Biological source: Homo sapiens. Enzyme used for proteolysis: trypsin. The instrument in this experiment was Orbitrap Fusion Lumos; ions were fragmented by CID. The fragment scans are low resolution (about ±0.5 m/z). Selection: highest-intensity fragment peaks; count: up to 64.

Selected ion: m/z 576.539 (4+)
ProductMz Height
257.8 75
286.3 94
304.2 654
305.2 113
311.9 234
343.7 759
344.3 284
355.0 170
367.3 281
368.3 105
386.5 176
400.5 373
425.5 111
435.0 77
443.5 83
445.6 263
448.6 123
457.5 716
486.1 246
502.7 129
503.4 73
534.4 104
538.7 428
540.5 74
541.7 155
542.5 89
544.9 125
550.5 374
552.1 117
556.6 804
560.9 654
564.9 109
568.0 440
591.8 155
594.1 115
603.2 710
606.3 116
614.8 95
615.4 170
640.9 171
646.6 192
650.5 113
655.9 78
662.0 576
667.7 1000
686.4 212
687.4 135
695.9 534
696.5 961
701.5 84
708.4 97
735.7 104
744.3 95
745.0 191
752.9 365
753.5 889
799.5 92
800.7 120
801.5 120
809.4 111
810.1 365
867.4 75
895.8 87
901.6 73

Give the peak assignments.
y2 = 304.2, y8++ = 603.2, y10++ = 695.9, y11++ = 752.9, y12++ = 809.4, y14++ = 895.8, y15+++ = 646.6, b1 = 367.3, b4 = 686.4, b4++ = 343.7, b5 = 799.5, b5++ = 400.5, b6++ = 457.5, b8++ = 550.5, b9++ = 614.8, b10++ = 650.5, b3++ or y2-H2O = 286.3, y9+++ or y5++ = 445.6, y9++ or b14+++ = 667.7

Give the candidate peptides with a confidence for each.
(tmt)-HM(ox)GDLNGEEADK(tmt)LDER (prob. 0.99)

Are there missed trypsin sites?
1, namely after K12.

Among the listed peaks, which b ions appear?
b1, b4, b5, b6, b8, b9 and b10.

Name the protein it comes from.
Midasin (MDN1, Q9NU22), residues 4762 to 4777.